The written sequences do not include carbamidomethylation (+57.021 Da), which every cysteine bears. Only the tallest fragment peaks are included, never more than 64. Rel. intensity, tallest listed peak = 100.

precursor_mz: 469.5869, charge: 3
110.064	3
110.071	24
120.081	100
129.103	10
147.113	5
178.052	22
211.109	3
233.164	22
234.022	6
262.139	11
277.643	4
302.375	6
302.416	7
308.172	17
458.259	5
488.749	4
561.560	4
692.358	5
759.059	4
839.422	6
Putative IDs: {"FIGLHFFSPVDK": "99%"}
Elemental formula: C70H99N15O16
Precursor error: -0.4 ppm
Bonds covered: 6 of 11
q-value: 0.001
Residues whose order the peaks leave open: F1-L4, F7-S8, P9-V10
What each peak is:
m/z 147.113: y1 +K
m/z 262.139: y2 +D
m/z 458.259: y4 +PV
m/z 692.358: y6 +FS
m/z 839.422: y7 +F
m/z 488.749: y8^2+ +H
m/z 129.103: y1-H2O
m/z 233.164: a2
m/z 308.172: int. GLH
m/z 110.071: imm(H)
m/z 120.081: imm(F)

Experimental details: Digest: trypsin. Which instrument? Orbitrap Fusion. Note that fragments of known charge are reported as if singly charged.